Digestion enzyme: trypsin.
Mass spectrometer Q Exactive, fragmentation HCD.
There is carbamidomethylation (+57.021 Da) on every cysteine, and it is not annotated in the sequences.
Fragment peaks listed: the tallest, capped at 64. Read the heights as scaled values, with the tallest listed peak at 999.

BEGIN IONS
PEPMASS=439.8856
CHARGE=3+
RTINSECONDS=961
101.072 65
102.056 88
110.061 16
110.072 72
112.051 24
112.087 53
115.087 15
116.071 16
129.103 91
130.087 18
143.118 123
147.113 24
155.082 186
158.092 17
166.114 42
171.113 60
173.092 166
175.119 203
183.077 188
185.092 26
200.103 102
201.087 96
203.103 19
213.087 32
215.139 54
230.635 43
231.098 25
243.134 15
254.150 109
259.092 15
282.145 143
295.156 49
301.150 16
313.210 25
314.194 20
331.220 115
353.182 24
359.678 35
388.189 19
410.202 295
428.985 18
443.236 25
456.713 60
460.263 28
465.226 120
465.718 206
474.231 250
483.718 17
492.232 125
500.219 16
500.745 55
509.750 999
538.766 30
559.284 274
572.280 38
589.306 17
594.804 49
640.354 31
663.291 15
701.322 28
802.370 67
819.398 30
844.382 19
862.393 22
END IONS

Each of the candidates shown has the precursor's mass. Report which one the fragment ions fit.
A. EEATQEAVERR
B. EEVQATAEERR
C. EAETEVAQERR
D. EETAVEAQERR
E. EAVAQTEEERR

EAVAQTEEERR, listed as E. Matching b and y ions: 7 for A, 9 for B, 8 for C, 7 for D and 15 for E.

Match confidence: high
What each peak is:
175.119	y1
331.220	y2
166.114	y2^2
460.263	y3
230.635	y3^2
589.306	y4
295.156	y4^2
359.678	y5^2
819.398	y6
410.202	y6^2
474.231	y7^2
509.750	y8^2
559.284	y9^2
594.804	y10^2
201.087	b2
158.092	y1-NH3
313.210	y2-H2O
314.194	y2-NH3
443.236	y3-NH3
572.280	y4-NH3
701.322	y5-NH3
802.370	y6-NH3
465.226	y7-H2O^2
465.718	y7-NH3^2
500.745	y8-H2O^2
183.077	b2-H2O
282.145	b3-H2O
353.182	b4-H2O
102.056	a1
173.092	a2
143.118	internal-AV-CO
171.113	internal-AV
200.103	internal-AQ
203.103	internal-TE-CO
213.087	internal-TE-H2O
231.098	internal-TE
259.092	internal-EE
301.150	internal-AQT
101.072	imm(Q)
112.087	imm(R-NH3)